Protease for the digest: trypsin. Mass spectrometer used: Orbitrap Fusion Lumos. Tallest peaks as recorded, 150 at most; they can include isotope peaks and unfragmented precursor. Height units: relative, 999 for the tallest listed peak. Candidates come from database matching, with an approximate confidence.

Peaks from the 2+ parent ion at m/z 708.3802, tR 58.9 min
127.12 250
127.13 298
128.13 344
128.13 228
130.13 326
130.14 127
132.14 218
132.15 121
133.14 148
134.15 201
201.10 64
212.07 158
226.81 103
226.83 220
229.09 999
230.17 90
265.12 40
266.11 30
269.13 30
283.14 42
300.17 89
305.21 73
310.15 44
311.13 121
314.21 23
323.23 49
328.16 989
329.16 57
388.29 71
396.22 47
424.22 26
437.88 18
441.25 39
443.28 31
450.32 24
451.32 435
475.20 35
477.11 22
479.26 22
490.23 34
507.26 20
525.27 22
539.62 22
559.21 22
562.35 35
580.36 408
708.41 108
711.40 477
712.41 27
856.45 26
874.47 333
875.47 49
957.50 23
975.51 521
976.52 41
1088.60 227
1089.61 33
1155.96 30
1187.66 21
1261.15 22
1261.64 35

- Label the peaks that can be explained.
  451.32  y1 +K[+304.2071]
580.36  y2 +E
711.40  y3 +M
874.47  y4 +Y
975.51  y5 +T
1088.60  y6 +I
1187.66  y7 +V
229.09  b2 +NN
328.16  b3 +V
441.25  b4 +I
562.35  y2-H2O
856.45  y4-H2O
957.50  y5-H2O
212.07  b2-NH3
310.15  b3-H2O
311.13  b3-NH3
424.22  b4-NH3
525.27  b5-NH3
201.10  a2
300.17  a3
265.12  internal TY
314.21  internal VIT
305.21  cleaved tag
127.12  reporter
127.13  reporter
128.13  reporter
128.13  reporter
130.13  reporter
130.14  reporter
132.14  reporter
132.15  reporter
133.14  reporter
134.15  reporter
329.16  b3 M+1
712.41  y3 M+1
875.47  y4 M+1
976.52  y5 M+1
1089.61  y6 M+1

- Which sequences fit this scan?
    NNVITYMEK[+304.2071] (confidence 99%)

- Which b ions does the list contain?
  b2, b3 and b4.

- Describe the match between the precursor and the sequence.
  The calculated value is m/z 708.3798, and the resulting error is +0.5 ppm.

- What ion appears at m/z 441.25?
  m/z 441.25 = b4; the first 4 residues (NNVI), charge 1+.